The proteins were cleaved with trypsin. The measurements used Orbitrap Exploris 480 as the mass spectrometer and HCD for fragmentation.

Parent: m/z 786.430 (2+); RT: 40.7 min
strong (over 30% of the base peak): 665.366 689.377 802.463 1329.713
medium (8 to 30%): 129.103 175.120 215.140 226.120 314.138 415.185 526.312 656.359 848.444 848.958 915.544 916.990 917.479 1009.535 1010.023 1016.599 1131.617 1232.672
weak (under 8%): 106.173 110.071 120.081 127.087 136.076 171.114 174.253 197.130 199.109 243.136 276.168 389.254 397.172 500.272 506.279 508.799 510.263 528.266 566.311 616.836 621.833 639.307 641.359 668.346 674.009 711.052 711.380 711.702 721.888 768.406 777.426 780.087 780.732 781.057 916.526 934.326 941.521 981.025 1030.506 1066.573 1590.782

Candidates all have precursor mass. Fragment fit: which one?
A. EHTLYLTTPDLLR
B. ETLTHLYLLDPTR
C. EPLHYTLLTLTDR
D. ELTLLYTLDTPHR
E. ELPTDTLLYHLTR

Candidate E. Matched b and y fragment ions: 1 for A, 2 for B, 3 for C, 4 for D and 16 for E.

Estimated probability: 0.99
Explained peaks:
110.071  immonium H
136.076  immonium Y
171.114  int(PT-CO)
175.120  y1
199.109  int(PT)
215.140  a2
243.136  b2
276.168  y2
314.138  int(PTD)
389.254  y3
415.185  int(PTDT)
508.799  y8++
526.312  y4
528.266  int(PTDTL)
566.311  y9++
616.836  y10++
639.307  b6-H2O
656.359  y11-H2O++
665.366  y11++
689.377  y5
777.426  p-H2O++
802.463  y6
915.544  y7
1016.599  y8
1131.617  y9
1232.672  y10
1329.713  y11